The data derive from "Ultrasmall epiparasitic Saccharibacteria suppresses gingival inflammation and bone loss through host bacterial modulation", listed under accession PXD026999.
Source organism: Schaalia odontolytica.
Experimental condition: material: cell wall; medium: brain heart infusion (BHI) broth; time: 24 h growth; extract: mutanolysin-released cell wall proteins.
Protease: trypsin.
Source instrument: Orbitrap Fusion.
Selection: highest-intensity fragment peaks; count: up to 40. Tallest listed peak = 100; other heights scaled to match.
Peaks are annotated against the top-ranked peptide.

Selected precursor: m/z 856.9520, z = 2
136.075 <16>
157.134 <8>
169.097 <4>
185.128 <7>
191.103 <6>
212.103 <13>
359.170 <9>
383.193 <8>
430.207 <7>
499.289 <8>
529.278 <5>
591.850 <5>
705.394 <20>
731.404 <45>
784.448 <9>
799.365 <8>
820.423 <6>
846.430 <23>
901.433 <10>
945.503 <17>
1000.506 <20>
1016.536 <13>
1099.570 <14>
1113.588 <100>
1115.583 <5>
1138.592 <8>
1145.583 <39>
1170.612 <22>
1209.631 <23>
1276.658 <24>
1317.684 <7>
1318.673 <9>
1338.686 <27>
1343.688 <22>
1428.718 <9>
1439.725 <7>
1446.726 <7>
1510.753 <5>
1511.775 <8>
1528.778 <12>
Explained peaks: y2 +TA = 191.10, y9 = 901.43, y10 +V = 1000.51, y11 +V = 1099.57, y12 +A = 1170.61, y13 +F = 1317.68, y15 +PN = 1528.78, b2 +AI = 185.13, y15-H2O = 1510.75, y15-NH3 = 1511.78, a2 = 157.13
What it could be: {"AIPNFAVVRPADAAETA": "fairly confident"}
Molecular formula: C76H121N21O24
Precursor mass error: +0.1 ppm
Backbone bonds with an ion: 7 of 16
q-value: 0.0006
Cleavage: one end was not made by the enzyme
Order taken from the database: A1-I2, P3-N4, R9-E15, T16-A17